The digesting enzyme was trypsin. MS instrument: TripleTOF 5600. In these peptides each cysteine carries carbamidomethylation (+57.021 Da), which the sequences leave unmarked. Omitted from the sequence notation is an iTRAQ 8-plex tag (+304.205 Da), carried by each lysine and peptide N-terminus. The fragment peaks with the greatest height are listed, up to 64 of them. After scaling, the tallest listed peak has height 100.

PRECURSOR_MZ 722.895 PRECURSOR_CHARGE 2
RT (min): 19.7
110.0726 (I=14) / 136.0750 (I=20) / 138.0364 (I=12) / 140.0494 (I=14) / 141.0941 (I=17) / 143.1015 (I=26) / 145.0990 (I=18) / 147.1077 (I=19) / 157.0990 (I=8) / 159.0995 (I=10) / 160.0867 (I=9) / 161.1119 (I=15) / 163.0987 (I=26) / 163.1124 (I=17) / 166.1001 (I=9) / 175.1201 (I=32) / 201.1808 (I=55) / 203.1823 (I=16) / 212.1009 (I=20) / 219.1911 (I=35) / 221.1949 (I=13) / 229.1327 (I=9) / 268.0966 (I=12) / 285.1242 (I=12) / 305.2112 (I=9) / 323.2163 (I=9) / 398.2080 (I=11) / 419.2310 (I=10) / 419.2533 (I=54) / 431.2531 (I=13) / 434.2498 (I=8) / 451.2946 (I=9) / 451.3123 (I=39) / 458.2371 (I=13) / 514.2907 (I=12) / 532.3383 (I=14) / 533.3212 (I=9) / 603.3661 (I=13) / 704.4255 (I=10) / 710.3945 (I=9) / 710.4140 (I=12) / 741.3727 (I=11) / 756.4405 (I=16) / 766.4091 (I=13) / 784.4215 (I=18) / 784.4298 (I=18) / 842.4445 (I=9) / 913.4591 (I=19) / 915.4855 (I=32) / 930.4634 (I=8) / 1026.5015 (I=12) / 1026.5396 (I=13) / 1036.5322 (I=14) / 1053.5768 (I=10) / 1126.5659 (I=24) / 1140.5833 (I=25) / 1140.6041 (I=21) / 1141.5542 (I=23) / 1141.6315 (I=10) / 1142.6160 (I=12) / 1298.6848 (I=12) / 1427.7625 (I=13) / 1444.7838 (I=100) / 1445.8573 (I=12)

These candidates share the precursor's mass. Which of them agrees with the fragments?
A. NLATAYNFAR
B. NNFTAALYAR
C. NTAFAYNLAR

Candidate A.

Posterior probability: 0.99
Identified fragments: 1444.78: precursor; 419.25: b(1); 175.12: y(1); 136.08: Imm-Y; 913.46: y(8); 532.34: b(2); 603.37: b(3); 1026.54: y(9); 741.37: y(6); 704.43: b(4); 305.21: intact tag; 229.13: y(2)-17